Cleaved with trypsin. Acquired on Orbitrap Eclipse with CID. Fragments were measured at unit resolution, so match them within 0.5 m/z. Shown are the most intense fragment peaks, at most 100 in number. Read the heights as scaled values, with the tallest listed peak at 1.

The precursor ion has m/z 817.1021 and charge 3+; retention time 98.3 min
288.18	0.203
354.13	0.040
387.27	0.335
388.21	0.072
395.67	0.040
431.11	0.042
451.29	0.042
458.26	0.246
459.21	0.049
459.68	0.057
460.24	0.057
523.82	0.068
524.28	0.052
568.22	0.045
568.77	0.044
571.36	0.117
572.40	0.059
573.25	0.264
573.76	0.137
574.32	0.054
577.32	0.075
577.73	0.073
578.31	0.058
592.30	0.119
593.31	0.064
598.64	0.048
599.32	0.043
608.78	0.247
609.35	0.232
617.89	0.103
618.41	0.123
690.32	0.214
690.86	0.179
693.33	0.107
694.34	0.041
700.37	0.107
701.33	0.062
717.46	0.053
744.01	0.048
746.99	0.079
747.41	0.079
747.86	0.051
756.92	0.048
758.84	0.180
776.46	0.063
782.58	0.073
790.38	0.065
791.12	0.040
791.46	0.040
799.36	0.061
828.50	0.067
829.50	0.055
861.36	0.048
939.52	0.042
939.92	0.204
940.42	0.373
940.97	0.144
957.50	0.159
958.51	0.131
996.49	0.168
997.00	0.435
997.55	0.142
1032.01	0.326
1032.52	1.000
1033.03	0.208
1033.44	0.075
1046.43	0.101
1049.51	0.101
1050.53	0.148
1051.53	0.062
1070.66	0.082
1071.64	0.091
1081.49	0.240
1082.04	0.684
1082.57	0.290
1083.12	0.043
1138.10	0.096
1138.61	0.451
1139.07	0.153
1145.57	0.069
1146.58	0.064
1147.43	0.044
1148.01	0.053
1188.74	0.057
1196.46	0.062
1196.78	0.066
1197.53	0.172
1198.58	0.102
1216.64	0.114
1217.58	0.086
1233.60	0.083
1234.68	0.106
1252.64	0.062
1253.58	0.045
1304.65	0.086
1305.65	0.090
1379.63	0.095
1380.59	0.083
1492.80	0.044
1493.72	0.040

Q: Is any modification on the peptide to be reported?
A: Yes. The peptide carries the following: a TMTpro tag on the N-terminus.

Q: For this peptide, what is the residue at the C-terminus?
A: It is arginine (R).

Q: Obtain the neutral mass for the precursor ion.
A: By the relation M = (m/z − 1.00728) × 3, M is 2448.284 Da.

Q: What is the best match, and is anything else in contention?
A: [TMTpro]-GSEDPAGQVAYLEQEIAVLR [very strong]

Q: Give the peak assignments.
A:
1082.04 b18++
940.42 b15++
387.27 y3
1032.01 b17++
458.26 y4
690.32 b11++
288.18 y2
996.49 b16++
957.50 y8
571.36 y5
1216.64 b10
693.33 b4
700.37 y6
1046.43 b8
1138.10 b19++
1379.63 b11
1304.65 y11
1217.58 b10 M+1
1233.60 y10
1380.59 b11 M+1
1070.66 y9
746.99 b12++
388.21 y3 M+1
1145.57 b9
828.50 y7
790.38 b5
701.33 y6 M+1
572.40 y5 M+1
459.21 y4 M+1
861.36 b6
1492.80 b12
939.52 y8-H2O
694.34 b4 M+1
1493.72 b12 M+1